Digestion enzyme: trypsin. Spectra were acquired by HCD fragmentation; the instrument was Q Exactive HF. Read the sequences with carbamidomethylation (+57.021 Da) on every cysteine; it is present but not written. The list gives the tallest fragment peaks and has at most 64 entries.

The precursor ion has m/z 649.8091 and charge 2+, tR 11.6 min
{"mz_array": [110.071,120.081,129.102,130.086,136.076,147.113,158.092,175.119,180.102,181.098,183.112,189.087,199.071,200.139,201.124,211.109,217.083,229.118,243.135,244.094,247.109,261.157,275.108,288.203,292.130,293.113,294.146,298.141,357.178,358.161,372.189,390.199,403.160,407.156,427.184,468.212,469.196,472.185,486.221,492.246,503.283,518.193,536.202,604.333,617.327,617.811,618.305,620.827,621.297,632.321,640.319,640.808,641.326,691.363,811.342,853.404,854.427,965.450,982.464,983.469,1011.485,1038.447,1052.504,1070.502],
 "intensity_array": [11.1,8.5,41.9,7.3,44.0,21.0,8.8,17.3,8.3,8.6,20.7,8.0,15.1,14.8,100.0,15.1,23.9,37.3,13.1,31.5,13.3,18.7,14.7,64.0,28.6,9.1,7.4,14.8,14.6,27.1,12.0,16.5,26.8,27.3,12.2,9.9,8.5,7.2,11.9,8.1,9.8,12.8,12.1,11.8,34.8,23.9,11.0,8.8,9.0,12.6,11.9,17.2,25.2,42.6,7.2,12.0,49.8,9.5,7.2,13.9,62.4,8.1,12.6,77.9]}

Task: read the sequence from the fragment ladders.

Neutral mass 1297.604 Da (precursor m/z 649.8091, 2+).

y ions read from the C-terminal end; the starting point is water plus a proton (19.018):
y1 147.113: +128.095 = K
y2 261.157: +114.044 = N
y3 390.199: +129.042 = E
y4 503.283: +113.084 = L/I
y5 604.333: +101.050 = T
y6 691.363: +87.030 = S
y7 854.427: +163.064 = Y
y8 983.469: +129.042 = E
y9 1070.502: +87.033 = S
Interval from the last y ion to the full peptide (MH+): 228.11 = a mass that would fit D + L/I, or E + V, or M + P

These steps get as far as {228.11}SEYSTLENK, leaving the gaps open. Each L may be isoleucine.

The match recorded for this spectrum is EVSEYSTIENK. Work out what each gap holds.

228.11 = EV (calculated 228.111)
Total: 1297.604 Da calculated, 1297.604 Da from the precursor.

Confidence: almost certain
Labelled peaks: 129.102 [y1-H2O] | 130.086 [y1-NH3] | 136.076 [Y immonium] | 147.113 [y1] | 189.087 [internal ST] | 199.071 [internal SE-H2O] | 201.124 [a2] | 211.109 [b2-H2O] | 217.083 [internal SE] | 229.118 [b2] | 243.135 [internal IE] | 244.094 [internal EN] | 261.157 [y2] | 293.113 [internal EY] | 298.141 [b3-H2O] | 357.178 [internal IEN] | 372.189 [y3-H2O] | 390.199 [y3] | 427.184 [b4-H2O] | 503.283 [y4] | 604.333 [y5] | 640.808 [p-H2O++] | 691.363 [y6] | 854.427 [y7] | 965.450 [y8-H2O] | 983.469 [y8] | 1070.502 [y9]